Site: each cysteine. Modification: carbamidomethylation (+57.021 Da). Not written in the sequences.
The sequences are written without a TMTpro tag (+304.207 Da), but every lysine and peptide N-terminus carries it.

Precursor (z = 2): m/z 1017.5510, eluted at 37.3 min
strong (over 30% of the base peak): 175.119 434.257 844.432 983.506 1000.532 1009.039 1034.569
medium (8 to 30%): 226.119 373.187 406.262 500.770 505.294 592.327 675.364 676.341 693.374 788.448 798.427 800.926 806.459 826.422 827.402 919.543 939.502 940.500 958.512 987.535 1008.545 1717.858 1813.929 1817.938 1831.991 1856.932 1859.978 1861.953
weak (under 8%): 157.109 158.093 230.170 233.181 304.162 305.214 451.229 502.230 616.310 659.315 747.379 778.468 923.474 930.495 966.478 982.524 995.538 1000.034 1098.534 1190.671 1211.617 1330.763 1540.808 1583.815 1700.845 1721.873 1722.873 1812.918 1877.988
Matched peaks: 157.11 y1-H2O, 158.09 y1-NH3, 175.12 y1, 226.12 internal-PQ, 304.16 y2, 305.21 cleaved tag, 373.19 internal-PQF, 406.26 a1, 434.26 b1, 451.23 y3, 500.77 y8^2, 502.23 internal-PQFE, 505.29 b2, 592.33 b3, 659.32 y5-NH3, 675.36 b4-H2O, 676.34 y5, 693.37 b4, 747.38 y6, 778.47 a5, 788.45 b5-H2O, 800.93 y14^2, 806.46 b5, 826.42 y7-H2O, 827.40 y7-NH3, 844.43 y7, 919.54 b6, 930.50 b14^2, 982.52 y8-H2O, 983.51 y8-NH3, 1000.53 y8, 1008.55 p-H2O^2, 1009.04 p-NH3^2, 1034.57 b7, 1098.53 y9-NH3, 1190.67 b8, 1211.62 y10-NH3, 1583.82 y14-NH3, 1831.99 a14, 1859.98 b14
Possible identities:
1) EASTLIDRPAPQFER (99%)
Modified residues: only the fixed ones
Chemical formula: C83[13C]7H145N23[15N]2O28
Calculated monoisotopic mass: 2033.0866 Da
Intensity explained: 78%
Cleavages seen: 13 of 14
Protein: Erythrocyte membrane protein band 4.1-like 2 (Epb41l2, A0A0G2K162)
Protein positions: 522-536
Organism: Rattus norvegicus
Measured neutral mass: 2033.087 Da
Order taken from the database: P11-Q12

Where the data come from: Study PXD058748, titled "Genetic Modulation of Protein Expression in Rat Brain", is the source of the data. organism=Rattus norvegicus. The sample: material: whole brain. Digestion enzyme: trypsin. For these measurements the instrument was Orbitrap Fusion and fragmentation was done by HCD.